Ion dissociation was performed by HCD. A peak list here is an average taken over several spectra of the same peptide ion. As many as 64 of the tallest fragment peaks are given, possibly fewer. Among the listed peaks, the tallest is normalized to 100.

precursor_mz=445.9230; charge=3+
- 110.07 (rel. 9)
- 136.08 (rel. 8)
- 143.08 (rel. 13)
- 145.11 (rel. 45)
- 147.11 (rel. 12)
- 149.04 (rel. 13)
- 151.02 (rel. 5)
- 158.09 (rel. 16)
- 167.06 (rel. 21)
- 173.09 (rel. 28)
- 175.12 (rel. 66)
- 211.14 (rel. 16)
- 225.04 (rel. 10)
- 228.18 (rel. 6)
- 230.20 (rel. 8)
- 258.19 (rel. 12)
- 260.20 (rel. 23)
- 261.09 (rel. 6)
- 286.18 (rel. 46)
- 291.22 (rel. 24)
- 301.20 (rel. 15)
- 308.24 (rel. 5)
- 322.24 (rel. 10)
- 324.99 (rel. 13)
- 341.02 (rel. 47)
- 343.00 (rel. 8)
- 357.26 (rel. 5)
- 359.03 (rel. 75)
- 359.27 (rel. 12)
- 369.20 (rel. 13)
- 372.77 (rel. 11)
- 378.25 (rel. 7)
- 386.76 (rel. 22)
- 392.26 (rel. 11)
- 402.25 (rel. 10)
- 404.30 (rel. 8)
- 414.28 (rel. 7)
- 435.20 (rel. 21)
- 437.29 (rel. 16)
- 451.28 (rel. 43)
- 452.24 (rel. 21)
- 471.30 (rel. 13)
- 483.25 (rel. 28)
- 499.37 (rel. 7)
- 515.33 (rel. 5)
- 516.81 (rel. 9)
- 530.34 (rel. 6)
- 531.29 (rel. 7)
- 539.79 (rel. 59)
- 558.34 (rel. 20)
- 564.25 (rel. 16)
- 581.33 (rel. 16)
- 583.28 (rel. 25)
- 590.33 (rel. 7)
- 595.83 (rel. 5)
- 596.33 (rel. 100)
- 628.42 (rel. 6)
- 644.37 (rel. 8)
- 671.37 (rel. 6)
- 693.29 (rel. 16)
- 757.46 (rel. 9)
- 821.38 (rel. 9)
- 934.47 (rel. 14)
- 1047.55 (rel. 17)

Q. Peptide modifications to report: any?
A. Modified: yes (an iTRAQ 4-plex tag on the N-terminus and an iTRAQ 4-plex tag on K3).

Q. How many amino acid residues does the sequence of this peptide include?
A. 8 residues.

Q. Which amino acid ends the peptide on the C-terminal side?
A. Arginine (R).

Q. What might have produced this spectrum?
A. [+144.1021]-LLK[+144.1021]EEMER (confidence 99%)

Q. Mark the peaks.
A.
* 145.11 = tag ion
* 158.09 = y1-NH3
* 175.12 = y1
* 230.20 = a1
* 258.19 = b1
* 322.24 = b3²⁺
* 378.25 = b4-NH3²⁺
* 386.76 = b4²⁺
* 435.20 = y3
* 451.28 = b5²⁺
* 483.25 = y6²⁺
* 515.33 = internal LK[+144.1021]E
* 516.81 = b6²⁺
* 531.29 = internal K[+144.1021]EE
* 539.79 = y7²⁺
* 564.25 = y4
* 581.33 = b7²⁺
* 644.37 = internal LK[+144.1021]EE
* 693.29 = y5

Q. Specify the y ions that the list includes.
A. y1, y3, y4, y5, y6 and y7.

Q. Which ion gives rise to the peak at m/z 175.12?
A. m/z 175.12 corresponds to y1, i.e. the last residue (R), charge 1+.